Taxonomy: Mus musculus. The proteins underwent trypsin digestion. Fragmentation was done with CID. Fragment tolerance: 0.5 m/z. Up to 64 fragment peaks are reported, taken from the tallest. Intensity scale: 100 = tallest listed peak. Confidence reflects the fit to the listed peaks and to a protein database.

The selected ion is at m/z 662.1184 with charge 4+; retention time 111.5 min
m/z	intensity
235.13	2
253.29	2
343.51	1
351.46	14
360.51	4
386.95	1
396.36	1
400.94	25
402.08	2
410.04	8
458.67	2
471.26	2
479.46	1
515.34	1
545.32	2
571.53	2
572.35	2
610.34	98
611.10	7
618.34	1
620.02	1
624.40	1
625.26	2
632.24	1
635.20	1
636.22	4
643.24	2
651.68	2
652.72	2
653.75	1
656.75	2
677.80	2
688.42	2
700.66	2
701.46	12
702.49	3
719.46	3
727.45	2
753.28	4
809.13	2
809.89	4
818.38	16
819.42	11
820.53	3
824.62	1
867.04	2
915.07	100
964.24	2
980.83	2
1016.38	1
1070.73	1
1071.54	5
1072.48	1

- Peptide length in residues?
  Length: 21 residues.

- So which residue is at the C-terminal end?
  Arginine, written R.

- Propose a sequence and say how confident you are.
  (tmt)-IQFTVPLLEPHLDPEAAEQIR
Assignment confidence: almost certain

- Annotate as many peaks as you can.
  610.34 y16^3, 818.38 b5, 701.46 b4-18, 410.04 b5^2, 719.46 b4, 702.49 b4-18 M+1, 471.26 b2, 643.24 y17^3

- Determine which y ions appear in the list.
  y16 and y17.

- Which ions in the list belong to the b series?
  b2, b4 and b5.

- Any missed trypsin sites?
  The peptide contains none.

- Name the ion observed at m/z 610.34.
  The m/z 610.34 peak is y16^3, meaning the last 16 residues (PLLEPHLDPEAAEQIR), charge 3+.